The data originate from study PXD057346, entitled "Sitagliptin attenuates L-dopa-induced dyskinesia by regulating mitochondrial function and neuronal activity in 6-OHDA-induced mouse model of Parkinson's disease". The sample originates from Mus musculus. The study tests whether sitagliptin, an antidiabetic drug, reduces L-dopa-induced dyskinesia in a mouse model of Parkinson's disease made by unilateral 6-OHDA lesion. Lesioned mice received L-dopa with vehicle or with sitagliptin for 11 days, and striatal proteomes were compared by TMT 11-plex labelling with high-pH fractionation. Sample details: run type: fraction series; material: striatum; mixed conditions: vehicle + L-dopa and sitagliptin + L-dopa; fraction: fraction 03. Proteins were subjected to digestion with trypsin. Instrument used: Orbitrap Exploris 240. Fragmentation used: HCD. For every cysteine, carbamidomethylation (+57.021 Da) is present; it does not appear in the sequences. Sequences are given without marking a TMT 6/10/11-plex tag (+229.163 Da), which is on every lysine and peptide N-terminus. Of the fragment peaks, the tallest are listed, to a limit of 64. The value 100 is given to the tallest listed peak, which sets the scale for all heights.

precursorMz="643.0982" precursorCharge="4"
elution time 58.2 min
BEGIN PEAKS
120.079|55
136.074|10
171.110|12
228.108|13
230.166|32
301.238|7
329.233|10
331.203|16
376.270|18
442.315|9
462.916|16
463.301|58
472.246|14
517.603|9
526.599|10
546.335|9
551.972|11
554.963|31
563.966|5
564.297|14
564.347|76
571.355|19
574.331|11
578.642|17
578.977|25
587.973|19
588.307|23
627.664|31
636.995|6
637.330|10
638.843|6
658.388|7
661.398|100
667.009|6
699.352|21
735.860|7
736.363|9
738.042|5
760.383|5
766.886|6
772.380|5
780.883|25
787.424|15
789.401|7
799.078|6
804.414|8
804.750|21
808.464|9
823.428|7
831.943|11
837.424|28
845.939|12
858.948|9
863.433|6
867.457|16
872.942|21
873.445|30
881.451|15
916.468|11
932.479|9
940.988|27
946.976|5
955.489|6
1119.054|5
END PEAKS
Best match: VLESEEGRREYLAFPTSK (confident, 99%)
Modified residues: only the fixed ones; Calculated mass: 2568.3953 Da; Matched intensity: 68%; From protein: Sphingomyelin phosphodiesterase 3 (Smpd3, Q9JJY3); Location: 569-586
Assignments: 376.270: y1 | 463.301: y2 | 564.347: y3 | 661.398: y4 | 331.203: y4++ | 808.464: y5 | 551.972: y12+++ | 667.009: y15+++ | 329.233: b1 | 442.315: b2 | 571.355: b3 | 658.388: b4 | 787.424: b5 | 916.468: b6 | 472.246: b10+++ | 789.401: b11++ | 526.599: b11+++ | 845.939: b12++ | 564.297: b12+++ | 881.451: b13++ | 587.973: b13+++ | 636.995: b14+++ | 546.335: y3-H2O | 699.352: b10-NH3++ | 780.883: b11-NH3++ | 837.424: b12-NH3++ | 872.942: b13-NH3++ | 301.238: a1 | 638.843: p-NH3++++ | 120.079: imm(F) | 136.074: imm(Y) | 230.166: cleaved tag | 588.307: b13+++ M+1 | 637.330: b14+++ M+1 | 873.445: b13-NH3++ M+1